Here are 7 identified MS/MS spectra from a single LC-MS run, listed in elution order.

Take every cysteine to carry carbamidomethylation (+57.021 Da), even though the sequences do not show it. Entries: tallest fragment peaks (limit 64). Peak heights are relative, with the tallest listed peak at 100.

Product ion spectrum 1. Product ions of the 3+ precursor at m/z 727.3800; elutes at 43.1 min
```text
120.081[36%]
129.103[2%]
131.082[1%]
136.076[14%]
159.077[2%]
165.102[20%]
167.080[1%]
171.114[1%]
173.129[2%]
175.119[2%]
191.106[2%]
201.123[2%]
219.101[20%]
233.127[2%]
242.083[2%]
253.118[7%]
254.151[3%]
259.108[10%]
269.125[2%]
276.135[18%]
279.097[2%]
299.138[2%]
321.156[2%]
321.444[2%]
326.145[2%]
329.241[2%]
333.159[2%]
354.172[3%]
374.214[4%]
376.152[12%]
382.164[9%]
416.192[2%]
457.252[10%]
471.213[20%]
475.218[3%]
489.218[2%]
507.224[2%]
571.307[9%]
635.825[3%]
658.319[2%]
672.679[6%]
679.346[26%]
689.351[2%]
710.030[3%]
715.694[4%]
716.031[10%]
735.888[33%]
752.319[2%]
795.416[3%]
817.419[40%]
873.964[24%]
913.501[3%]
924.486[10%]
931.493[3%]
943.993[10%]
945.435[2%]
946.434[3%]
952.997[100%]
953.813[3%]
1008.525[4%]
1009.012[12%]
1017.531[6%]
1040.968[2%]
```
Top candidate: FQGTLYLSEVETPNARAQR, probability 99%
Chemical formula: C95H150N28O31
Explained intensity: 66%
Protein: Decapping and exoribonuclease protein (DXO, O77932)
Residues: 156-174
Residues the ladder does not order: F1-Q2, V10-E11, T12-R16, A17-Q18
Fragment assignments: 120.08 (F immonium) | 131.08 (int GT-CO) | 136.08 (Y immonium) | 159.08 (int GT) | 173.13 (int LS-CO) | 175.12 (y1) | 201.12 (int LS) | 259.11 (b2-NH3) | 276.14 (b2) | 333.16 (b3) | 374.21 (y3) | 416.19 (b4-H2O) | 457.25 (y8(2+)) | 571.31 (y10(2+)) | 635.83 (y11(2+)) | 679.35 (y12(2+)) | 735.89 (y13(2+)) | 795.42 (y7-NH3) | 817.42 (y14(2+)) | 873.96 (y15(2+)) | 913.50 (y8) | 924.49 (y16(2+)) | 943.99 (y17-H2O(2+)) | 953.00 (y17(2+))

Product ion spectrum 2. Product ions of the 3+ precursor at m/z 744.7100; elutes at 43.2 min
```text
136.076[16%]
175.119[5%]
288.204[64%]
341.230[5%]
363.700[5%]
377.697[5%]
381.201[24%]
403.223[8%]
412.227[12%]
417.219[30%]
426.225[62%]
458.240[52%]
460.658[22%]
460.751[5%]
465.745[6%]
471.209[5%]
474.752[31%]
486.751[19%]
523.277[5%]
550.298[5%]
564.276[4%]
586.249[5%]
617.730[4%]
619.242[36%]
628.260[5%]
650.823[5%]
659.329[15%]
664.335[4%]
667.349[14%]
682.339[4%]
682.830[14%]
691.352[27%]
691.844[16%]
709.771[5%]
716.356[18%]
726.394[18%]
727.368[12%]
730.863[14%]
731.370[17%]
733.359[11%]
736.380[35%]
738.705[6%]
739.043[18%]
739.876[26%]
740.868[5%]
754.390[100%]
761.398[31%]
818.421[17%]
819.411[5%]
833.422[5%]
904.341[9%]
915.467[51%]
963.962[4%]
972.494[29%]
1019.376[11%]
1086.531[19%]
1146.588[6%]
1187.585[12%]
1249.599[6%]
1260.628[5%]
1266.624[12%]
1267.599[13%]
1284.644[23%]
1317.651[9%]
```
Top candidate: ALRYYSPPPTNGPGPNFDLR, probability 99%
Chemical formula: C102H150N28O29
Explained intensity: 83%
Protein: Decapping and exoribonuclease protein (DXO, O77932)
Residues: 66-85
Residues the ladder does not order: A1-R3
Fragment assignments: 136.08 (Y immonium) | 175.12 (y1) | 288.20 (y2) | 341.23 (b3) | 377.70 (b6(2+)) | 381.20 (y6(2+)) | 403.22 (y3) | 417.22 (b7-H2O(2+)) | 426.23 (b7(2+)) | 458.24 (y8(2+)) | 465.75 (b8-H2O(2+)) | 474.75 (b8(2+)) | 486.75 (y9(2+)) | 523.28 (b9(2+)) | 550.30 (y4) | 564.28 (int PPPTNG) | 650.82 (b12-NH3(2+)) | 659.33 (b12(2+)) | 664.34 (y5) | 667.35 (b5) | 682.34 (y13-H2O(2+)) | 682.83 (y13-NH3(2+)) | 691.35 (y13(2+)) | 726.39 (a6) | 727.37 (b14-H2O(2+)) | 730.86 (y14-H2O(2+)) | 731.37 (y14-NH3(2+)) | 736.38 (b14(2+)) | 738.71 (p-H2O(3+)) | 739.04 (p-NH3(3+)) | 739.88 (y14(2+)) | 754.39 (b6) | 761.40 (y6) | 818.42 (y7) | 833.42 (b7-H2O) | 915.47 (y8) | 963.96 (b18-H2O(2+)) | 972.49 (y9) | 1086.53 (y10) | 1146.59 (b10) | 1187.59 (y11) | 1260.63 (b11) | 1266.62 (y12-H2O) | 1267.60 (y12-NH3) | 1284.64 (y12) | 1317.65 (b12)

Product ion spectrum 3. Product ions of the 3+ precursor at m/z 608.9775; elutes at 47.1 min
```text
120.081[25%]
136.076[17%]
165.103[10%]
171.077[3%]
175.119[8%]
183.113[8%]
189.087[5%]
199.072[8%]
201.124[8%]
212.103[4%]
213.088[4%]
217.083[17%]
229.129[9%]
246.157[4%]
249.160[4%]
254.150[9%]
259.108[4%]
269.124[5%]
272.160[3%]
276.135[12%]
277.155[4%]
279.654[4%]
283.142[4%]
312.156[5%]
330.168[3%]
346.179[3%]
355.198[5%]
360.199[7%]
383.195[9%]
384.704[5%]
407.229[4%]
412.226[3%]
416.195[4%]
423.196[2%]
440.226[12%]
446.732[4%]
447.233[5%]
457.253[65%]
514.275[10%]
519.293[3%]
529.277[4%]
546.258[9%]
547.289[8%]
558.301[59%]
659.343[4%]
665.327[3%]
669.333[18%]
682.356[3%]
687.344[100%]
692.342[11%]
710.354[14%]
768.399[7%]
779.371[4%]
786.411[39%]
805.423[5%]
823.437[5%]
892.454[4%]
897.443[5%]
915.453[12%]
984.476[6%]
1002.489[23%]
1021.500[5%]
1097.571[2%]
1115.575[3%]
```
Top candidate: FQGTLYLSEVETPNAR, probability 99%
Chemical formula: C81H125N21O27
Explained intensity: 87%
Protein: Decapping and exoribonuclease protein (DXO, O77932)
Residues: 156-171
Residues the ladder does not order: F1-Q2, G3-L5
Fragment assignments: 120.08 (F immonium) | 136.08 (Y immonium) | 175.12 (y1) | 183.11 (int LS-H2O) | 189.09 (int SE-CO) | 199.07 (int SE-H2O) | 201.12 (int LS) | 212.10 (int PN) | 217.08 (int SE) | 229.13 (y4(2+)) | 246.16 (y2) | 249.16 (int LY-CO) | 254.15 (int GTL-H2O) | 259.11 (b2-NH3) | 272.16 (int GTL) | 276.14 (b2) | 277.16 (int LY) | 279.65 (y5(2+)) | 283.14 (int PNA) | 312.16 (int LSE-H2O) | 330.17 (int LSE) | 360.20 (y3) | 384.70 (y7-H2O(2+)) | 416.20 (b4-H2O) | 440.23 (y4-NH3) | 457.25 (y4) | 519.29 (a5) | 529.28 (b5-H2O) | 547.29 (b5) | 558.30 (y5) | 669.33 (y6-H2O) | 682.36 (a6) | 687.34 (y6) | 692.34 (b6-H2O) | 710.35 (b6) | 768.40 (y7-H2O) | 786.41 (y7) | 805.42 (b7-H2O) | 823.44 (b7) | 892.45 (b8-H2O) | 897.44 (y8-H2O) | 915.45 (y8) | 984.48 (y9-H2O) | 1002.49 (y9) | 1021.50 (b9-H2O) | 1115.58 (y10)

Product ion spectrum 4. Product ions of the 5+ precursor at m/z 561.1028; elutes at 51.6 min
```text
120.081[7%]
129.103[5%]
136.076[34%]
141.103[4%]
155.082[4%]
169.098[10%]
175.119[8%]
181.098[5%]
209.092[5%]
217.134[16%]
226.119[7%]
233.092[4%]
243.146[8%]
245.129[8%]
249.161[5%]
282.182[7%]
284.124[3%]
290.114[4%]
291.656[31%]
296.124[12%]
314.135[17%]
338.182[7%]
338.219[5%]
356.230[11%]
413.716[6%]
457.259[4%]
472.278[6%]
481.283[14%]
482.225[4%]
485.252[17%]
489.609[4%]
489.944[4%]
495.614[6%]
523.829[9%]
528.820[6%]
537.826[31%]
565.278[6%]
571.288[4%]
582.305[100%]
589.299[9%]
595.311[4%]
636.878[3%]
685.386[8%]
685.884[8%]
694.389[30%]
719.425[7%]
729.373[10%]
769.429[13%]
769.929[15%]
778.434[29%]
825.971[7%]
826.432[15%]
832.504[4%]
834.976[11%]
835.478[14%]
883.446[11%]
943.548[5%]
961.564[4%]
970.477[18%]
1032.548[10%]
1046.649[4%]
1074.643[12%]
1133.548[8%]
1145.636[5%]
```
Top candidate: NKLPRPAPSLPTDPALYSGPFPFYR, probability 99%
Chemical formula: C133H197N33O34
Explained intensity: 89%
Protein: Decapping and exoribonuclease protein (DXO, O77932)
Residues: 20-44
Residues the ladder does not order: N1-K2, P4-S9, P11-T12
Fragment assignments: 120.08 (F immonium) | 136.08 (Y immonium) | 141.10 (int PA-CO) | 155.08 (int GP) | 169.10 (int PA) | 175.12 (y1) | 217.13 (int PF-CO) | 226.12 (b2-NH3) | 243.15 (b2) | 245.13 (int PF) | 282.18 (int PAL) | 284.12 (int DPA) | 291.66 (y4(2+)) | 296.12 (int PTD-H2O) | 314.14 (int PTD) | 338.18 (y2) | 338.22 (b3-H2O) | 356.23 (b3) | 413.72 (y6(2+)) | 472.28 (b9-H2O(2+)) | 481.28 (b9(2+)) | 482.23 (int PTDPA) | 485.25 (y3) | 495.61 (b14(3+)) | 528.82 (b10-H2O(2+)) | 537.83 (b10(2+)) | 565.28 (y4-NH3) | 582.31 (y4) | 589.30 (int PALYSG) | 595.31 (int PTDPAL) | 636.88 (b12(2+)) | 685.39 (b13-H2O(2+)) | 685.88 (b13-H2O(2+) 13C) | 694.39 (b13(2+)) | 729.37 (y5) | 769.43 (b15-H2O(2+)) | 769.93 (b15-H2O(2+) 13C) | 778.43 (b15(2+)) | 825.97 (b16-H2O(2+)) | 826.43 (y6) | 834.98 (b16(2+)) | 835.48 (b16(2+) 13C) | 883.45 (y7) | 943.55 (b9-H2O) | 961.56 (b9) | 970.48 (y8) | 1046.65 (a10) | 1074.64 (b10) | 1133.55 (y9)

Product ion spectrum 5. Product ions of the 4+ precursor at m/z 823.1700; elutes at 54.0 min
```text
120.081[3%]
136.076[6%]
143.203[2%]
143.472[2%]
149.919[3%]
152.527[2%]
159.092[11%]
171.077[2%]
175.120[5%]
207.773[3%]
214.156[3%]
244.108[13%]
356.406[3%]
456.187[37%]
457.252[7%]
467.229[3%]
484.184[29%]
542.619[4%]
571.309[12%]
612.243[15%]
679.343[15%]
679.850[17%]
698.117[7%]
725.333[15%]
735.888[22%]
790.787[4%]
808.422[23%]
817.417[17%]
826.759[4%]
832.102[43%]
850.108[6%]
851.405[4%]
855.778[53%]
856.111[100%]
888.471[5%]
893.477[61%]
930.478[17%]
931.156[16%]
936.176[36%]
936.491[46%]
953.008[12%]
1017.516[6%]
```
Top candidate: [Gln->pyro-Glu]-QEGWQLAASRFQGTLYLSEVETPNARAQR, probability 90%
Chemical formula: C144H221N43O46
Explained intensity: 74%
Protein: Decapping and exoribonuclease protein (DXO, O77932)
Residues: 146-174
Residues the ladder does not order: Q1-W4, S9-Q12, G13-L15, S18-E19, V20-E21, T22-Q28
Fragment assignments: 120.08 (F immonium) | 136.08 (Y immonium) | 159.09 (W immonium) | 175.12 (y1) | 244.11 (int GW) | 456.19 (a4) | 457.25 (y8(2+)) | 484.18 (b4) | 571.31 (y10(2+)) | 612.24 (b5) | 679.34 (y12(2+)) | 679.85 (y12(2+) 13C) | 725.33 (b6) | 735.89 (y13(2+)) | 808.42 (y21(3+)) | 817.42 (y14(2+)) | 832.10 (y22(3+)) | 855.78 (y23(3+)) | 856.11 (y23(3+) 13C) | 893.48 (y24(3+)) | 953.01 (y17(2+))

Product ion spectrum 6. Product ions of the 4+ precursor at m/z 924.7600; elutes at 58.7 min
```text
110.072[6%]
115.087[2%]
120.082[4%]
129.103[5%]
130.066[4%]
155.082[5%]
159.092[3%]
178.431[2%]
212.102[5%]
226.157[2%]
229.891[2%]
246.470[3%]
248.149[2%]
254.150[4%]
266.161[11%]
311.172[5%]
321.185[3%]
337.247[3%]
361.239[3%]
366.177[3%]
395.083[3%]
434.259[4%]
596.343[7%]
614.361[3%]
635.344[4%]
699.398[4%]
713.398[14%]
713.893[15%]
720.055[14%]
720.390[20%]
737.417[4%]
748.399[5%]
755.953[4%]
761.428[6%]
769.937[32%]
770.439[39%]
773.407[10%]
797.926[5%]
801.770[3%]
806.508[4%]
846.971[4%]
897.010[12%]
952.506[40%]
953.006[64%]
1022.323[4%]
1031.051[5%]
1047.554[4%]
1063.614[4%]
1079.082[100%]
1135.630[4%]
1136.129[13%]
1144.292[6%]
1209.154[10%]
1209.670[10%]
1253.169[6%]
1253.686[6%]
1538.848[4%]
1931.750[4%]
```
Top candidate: HKLLKWWAQSFLPGVPNVVAGFRNPDGFVSSLK selected as M+1, probability 90%
Chemical formula: C176H264N46O42
Explained intensity: 75%
Protein: Decapping and exoribonuclease protein (DXO, O77932)
Residues: 272-304
Residues the ladder does not order: H1-K2, L3-W6, W7-A8, P13-G14, P16-D26, G27-V29, S30-K33
Fragment assignments: 110.07 (H immonium) | 120.08 (F immonium) | 129.10 (y1-H2O) | 155.08 (int PG) | 159.09 (W immonium) | 212.10 (int PN) | 248.15 (b2-H2O) | 254.15 (int PGV) | 266.16 (b2) | 311.17 (int VPN) | 361.24 (b3-H2O) | 434.26 (y4) | 596.34 (b9(2+)) | 635.34 (y18(3+)) | 713.40 (b11(2+)) | 720.39 (y7-NH3) | 737.42 (y7) | 761.43 (b12-NH3(2+)) | 769.94 (b12(2+)) | 770.44 (b12(2+) 13C) | 806.51 (b6) | 846.97 (b14(2+)) | 952.51 (y18(2+)) | 953.01 (y18(2+) 13C) | 1063.61 (b8) | 1079.08 (y21(2+)) | 1135.63 (y22(2+)) | 1136.13 (y22(2+) 13C) | 1209.15 (y23(2+)) | 1538.85 (b12)

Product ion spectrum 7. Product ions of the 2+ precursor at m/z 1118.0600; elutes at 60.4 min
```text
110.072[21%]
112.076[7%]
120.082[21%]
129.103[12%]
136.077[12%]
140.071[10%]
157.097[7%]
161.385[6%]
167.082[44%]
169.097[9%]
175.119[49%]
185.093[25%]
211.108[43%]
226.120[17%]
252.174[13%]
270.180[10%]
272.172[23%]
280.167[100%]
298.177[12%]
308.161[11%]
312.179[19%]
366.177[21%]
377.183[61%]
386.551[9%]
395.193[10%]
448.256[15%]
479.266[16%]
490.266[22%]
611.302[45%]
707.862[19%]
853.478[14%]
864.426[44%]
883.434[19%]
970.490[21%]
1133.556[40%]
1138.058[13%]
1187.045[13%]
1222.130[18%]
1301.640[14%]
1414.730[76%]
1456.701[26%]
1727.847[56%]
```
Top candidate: [Acetyl]-PAPSLPTDPALYSGPFPFYR, probability 99%
Chemical formula: C108H151N23O29
Explained intensity: 65%
Protein: Decapping and exoribonuclease protein (DXO, O77932)
Residues: 25-44
Residues the ladder does not order: P6-D8, P9-Y19
Fragment assignments: 112.08 (a1) | 120.08 (F immonium) | 136.08 (Y immonium) | 140.07 (b1) | 157.10 (int PS-CO) | 167.08 (int PS-H2O) | 169.10 (int AP) | 175.12 (y1) | 185.09 (int PS) | 211.11 (b2) | 280.17 (a3) | 298.18 (int PSL) | 308.16 (b3) | 377.18 (b4-H2O) | 395.19 (b4) | 490.27 (b5-H2O) | 611.30 (int PSLPTD) | 707.86 (y12(2+)) | 864.43 (y15(2+)) | 1414.73 (y12) | 1727.85 (y15)

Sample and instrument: Species of origin: Homo sapiens. Enzyme used for proteolysis: trypsin. Note that fragmentation was by HCD.